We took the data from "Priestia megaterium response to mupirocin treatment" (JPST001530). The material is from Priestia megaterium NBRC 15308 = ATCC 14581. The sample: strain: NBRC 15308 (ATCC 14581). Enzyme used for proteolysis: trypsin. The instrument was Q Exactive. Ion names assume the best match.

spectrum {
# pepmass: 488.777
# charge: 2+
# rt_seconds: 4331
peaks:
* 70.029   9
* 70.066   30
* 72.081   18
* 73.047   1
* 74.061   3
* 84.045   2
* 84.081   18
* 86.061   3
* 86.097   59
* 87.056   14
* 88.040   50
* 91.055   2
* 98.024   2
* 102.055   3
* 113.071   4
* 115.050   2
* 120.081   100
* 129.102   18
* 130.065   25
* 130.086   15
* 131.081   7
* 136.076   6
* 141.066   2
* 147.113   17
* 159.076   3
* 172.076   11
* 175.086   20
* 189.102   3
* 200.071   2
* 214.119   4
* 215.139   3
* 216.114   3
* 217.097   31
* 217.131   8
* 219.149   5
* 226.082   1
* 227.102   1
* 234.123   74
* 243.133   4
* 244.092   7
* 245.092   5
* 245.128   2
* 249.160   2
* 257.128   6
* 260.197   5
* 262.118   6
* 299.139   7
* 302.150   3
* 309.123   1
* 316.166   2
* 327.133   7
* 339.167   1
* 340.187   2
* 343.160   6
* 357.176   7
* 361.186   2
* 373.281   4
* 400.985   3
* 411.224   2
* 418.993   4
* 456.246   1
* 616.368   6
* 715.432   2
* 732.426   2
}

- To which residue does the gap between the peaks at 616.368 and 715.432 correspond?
  It works out to 99.064, which fits valine (V) (residue mass 99.068).

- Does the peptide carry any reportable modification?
  No modifications to list.

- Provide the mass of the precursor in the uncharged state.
  Mass (neutral) 975.539 Da, computed as (m/z − 1.00728) × 2.

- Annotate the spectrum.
  147.113: y1, 260.197: y2, 373.281: y3, 616.368: y5, 715.432: y6, 262.118: b2, 361.186: b3, 129.102: y1-H2O, 130.086: y1-NH3, 245.092: b2-NH3, 87.056: a1, 234.123: a2, 214.119: internal VN, 215.139: internal EL-CO, 226.082: internal NE-H2O, 243.133: internal EL, 244.092: internal NE, 339.167: internal NEL-H2O, 343.160: internal VNE, 357.176: internal NEL, 456.246: internal VNEL, 72.081: imm. V, 84.045: imm. E-H2O, 84.081: imm. K-NH3, 86.097: imm. L/I, 102.055: imm. E, 120.081: imm. F

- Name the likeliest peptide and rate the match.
  NFVNELLK
Assignment confidence: near certain

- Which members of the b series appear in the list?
  b2 and b3.

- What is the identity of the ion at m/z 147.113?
  The ion y1 accounts for m/z 147.113: the last residue (K), charge 1+.

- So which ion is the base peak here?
  What appears at m/z 120.081 is imm. F, namely the immonium ion of phenylalanine.

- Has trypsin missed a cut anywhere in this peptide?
  It has none.